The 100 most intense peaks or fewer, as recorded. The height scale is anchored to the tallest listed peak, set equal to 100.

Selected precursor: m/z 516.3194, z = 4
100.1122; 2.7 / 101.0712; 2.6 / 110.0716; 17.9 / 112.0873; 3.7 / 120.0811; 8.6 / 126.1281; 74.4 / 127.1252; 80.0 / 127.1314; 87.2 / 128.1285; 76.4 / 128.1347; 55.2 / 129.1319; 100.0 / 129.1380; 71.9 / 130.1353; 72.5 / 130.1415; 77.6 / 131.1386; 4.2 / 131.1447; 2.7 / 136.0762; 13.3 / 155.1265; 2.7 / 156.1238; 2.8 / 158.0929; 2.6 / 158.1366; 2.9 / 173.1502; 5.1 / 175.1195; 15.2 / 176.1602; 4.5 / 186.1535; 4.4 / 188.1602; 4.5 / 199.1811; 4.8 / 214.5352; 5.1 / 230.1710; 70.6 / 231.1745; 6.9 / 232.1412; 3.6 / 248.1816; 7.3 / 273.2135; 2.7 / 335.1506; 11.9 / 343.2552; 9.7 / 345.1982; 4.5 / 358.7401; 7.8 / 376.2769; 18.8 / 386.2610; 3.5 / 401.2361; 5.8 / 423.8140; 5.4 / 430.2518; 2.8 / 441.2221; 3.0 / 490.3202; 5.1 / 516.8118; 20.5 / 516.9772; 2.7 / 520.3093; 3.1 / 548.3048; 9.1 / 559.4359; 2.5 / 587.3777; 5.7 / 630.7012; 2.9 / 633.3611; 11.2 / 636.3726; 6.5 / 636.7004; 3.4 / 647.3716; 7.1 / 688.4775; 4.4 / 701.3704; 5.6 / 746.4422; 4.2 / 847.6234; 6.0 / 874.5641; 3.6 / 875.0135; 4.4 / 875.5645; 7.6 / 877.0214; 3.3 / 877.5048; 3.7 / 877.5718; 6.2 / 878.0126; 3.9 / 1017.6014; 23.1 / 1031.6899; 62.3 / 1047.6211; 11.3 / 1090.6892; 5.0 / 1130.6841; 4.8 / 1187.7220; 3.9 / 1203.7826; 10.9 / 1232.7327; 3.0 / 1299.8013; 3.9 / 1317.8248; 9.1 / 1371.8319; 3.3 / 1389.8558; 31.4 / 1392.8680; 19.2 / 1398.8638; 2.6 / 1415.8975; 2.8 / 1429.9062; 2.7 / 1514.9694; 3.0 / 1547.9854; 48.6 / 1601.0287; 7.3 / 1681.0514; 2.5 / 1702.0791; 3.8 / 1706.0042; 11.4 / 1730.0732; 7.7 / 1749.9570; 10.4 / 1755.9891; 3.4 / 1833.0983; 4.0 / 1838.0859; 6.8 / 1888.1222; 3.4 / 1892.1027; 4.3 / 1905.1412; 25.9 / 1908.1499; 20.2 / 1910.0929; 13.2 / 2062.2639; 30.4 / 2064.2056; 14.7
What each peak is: 112.09 = imm. R-NH3, 120.08 = imm. F, 126.13 = reporter, 127.13 = reporter, 127.13 = reporter, 128.13 = reporter, 128.13 = reporter, 129.13 = reporter, 129.14 = reporter, 130.14 = reporter, 130.14 = reporter, 131.14 = reporter, 131.14 = reporter, 230.17 = cleaved tag, 231.17 = cleaved tag isotope, 376.28 = y1, 401.24 = b2, 520.31 = a3, 548.30 = b3, 633.36 = y3, 647.37 = b4, 746.44 = b5, 1299.80 = y7-NH3, 1398.86 = y8-NH3, 1415.90 = y8, 1429.91 = b9, 1514.97 = y9, 2062.26 = precursor
Call: [TMT6plex]-NGFVVLK[TMT6plex]GRPC[Carbamidomethyl]K[TMT6plex]
Chance of being right: 0.90
Also possible: none
Chemical formula: C85[13C]12H163N22[15N]3O21S; Mass error: -0.2 ppm; Share of listed intensity explained: 59%; Residues the ladder does not order: N1-G2, L6-R9, P10-C11

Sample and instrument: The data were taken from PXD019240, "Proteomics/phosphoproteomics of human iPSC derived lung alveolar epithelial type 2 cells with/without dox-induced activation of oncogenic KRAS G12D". Taxon: Homo sapiens. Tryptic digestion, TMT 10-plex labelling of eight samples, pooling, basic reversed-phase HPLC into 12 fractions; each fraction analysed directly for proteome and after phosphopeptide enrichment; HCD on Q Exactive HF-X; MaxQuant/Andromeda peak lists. Sample conditions: strain: iPSC line with NKX2-1 GFP and SFTPC tdTomato reporters; material: iPSC-derived alveolar epithelial type 2 cells; genotype: doxycycline-inducible KRAS G12D in AAVS1; extract: whole proteome; tmt mix: doxycycline vs vehicle. Protease: trypsin. The peptides were measured on Q Exactive HF-X. These are deconvoluted peaks, so an ion of higher charge, the precursor included, can appear at its 1+ m/z.